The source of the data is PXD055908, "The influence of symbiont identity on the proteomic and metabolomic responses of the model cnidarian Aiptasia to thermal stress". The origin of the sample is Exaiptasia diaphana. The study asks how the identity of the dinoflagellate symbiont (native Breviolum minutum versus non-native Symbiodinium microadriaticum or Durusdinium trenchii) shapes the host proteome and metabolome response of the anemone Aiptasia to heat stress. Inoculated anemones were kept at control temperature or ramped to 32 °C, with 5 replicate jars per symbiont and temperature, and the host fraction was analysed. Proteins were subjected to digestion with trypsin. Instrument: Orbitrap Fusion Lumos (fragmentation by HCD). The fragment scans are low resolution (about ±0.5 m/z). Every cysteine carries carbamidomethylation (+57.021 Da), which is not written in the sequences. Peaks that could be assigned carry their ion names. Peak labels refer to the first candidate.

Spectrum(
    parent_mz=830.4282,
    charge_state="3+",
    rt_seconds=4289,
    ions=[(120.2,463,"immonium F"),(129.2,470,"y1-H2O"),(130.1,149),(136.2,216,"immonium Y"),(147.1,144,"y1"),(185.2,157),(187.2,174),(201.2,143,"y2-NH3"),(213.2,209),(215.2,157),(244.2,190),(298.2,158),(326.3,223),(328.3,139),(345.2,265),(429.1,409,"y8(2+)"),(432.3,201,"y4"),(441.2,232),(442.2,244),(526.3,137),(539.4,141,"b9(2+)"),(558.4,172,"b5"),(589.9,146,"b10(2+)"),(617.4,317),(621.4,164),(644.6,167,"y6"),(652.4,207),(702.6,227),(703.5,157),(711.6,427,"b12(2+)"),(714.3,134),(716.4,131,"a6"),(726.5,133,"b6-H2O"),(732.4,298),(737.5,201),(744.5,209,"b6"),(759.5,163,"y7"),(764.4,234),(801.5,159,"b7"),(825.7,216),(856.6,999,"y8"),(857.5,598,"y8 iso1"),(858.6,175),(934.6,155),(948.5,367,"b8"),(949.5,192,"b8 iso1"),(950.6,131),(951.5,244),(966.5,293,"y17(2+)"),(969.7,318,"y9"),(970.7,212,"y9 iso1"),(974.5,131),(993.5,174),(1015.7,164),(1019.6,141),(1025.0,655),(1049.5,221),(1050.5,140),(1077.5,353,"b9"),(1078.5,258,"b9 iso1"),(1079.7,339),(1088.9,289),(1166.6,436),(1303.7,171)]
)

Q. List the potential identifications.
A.
#1 LGSHYWGFETQDVIPDIVTLAK [0.99]

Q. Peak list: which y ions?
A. y1, y4, y6, y7, y8, y9 and y17.

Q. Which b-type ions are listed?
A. b5, b6, b7, b8, b9, b10 and b12.

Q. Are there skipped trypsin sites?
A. No missed sites.